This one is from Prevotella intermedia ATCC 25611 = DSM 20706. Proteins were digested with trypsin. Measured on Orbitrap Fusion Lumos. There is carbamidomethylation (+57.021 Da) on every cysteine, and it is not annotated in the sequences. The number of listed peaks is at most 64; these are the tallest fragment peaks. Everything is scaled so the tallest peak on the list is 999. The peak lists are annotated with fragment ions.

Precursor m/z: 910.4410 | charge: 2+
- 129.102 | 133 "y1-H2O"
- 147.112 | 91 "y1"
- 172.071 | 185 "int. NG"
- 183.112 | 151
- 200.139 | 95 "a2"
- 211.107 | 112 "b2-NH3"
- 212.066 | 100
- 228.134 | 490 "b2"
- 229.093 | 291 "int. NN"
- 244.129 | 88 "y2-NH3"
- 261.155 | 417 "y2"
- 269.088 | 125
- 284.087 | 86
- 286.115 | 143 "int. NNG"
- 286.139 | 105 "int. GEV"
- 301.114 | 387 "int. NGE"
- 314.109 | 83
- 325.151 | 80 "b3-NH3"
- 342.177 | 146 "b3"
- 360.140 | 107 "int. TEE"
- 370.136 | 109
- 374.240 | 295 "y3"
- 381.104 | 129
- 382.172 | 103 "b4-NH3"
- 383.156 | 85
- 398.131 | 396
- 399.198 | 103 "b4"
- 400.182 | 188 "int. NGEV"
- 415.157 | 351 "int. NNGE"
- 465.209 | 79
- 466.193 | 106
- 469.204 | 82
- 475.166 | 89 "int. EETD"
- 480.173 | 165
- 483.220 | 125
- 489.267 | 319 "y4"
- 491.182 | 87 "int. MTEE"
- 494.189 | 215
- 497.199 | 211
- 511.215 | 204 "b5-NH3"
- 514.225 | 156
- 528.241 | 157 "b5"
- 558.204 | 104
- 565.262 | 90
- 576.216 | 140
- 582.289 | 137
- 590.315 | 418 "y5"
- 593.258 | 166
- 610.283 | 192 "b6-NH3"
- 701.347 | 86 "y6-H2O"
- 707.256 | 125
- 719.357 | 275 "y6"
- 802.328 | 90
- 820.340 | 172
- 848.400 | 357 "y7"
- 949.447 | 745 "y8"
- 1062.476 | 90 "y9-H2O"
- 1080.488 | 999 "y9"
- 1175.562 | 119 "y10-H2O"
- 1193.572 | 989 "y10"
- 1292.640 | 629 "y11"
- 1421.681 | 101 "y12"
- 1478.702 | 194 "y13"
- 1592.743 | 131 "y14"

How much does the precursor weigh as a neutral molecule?
The neutral mass is 1818.867 Da, from (m/z − 1.00728) × 2.

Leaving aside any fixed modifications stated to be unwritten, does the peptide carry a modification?
No.

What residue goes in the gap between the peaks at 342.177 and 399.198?
Difference 57.021, in line with glycine (G) (residue mass 57.021).

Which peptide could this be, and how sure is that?
INNGEVLMTEETDLNK
Confidence: 99%
Close rivals: -

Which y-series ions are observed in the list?
y1, y2, y3, y4, y5, y6, y7, y8, y9, y10, y11, y12, y13 and y14.

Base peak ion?
The peak at m/z 1080.488 belongs to y9, i.e. the last 9 residues (MTEETDLNK), charge 1+.